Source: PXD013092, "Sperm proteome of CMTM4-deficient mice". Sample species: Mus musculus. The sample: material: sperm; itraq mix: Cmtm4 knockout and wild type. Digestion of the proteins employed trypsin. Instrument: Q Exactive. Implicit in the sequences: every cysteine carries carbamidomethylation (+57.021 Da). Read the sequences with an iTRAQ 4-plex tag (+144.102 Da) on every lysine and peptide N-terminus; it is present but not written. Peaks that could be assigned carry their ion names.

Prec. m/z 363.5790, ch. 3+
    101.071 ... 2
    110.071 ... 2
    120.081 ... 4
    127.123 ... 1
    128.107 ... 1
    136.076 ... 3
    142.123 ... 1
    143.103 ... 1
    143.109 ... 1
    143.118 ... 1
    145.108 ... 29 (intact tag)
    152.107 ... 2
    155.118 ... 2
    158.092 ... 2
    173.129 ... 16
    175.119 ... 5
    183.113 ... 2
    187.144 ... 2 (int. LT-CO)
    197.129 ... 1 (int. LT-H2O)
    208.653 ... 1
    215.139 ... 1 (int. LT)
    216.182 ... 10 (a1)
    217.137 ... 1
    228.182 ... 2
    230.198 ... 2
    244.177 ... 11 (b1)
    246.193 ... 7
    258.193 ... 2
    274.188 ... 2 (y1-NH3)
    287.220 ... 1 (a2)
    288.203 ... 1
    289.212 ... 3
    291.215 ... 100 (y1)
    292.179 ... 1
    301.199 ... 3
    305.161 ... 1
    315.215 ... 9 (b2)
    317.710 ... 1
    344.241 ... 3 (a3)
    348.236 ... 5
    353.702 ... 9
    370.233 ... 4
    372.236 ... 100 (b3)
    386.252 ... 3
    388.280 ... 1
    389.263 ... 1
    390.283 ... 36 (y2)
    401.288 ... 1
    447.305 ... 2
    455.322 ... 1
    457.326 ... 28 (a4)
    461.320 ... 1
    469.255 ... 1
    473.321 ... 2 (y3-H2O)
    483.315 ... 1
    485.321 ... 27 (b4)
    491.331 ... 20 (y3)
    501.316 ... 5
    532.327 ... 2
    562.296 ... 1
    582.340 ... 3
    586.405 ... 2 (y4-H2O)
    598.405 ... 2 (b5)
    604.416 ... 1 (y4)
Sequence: VAGILTVK (0.99)
Molecular formula: C45[13C]6H93N11[15N]2O12
Precursor error: -5.2 ppm
Share of listed intensity explained: 77%
Cleavages seen: 7 of 7
Taxon: Mus musculus
Residues whose order the peaks leave open: none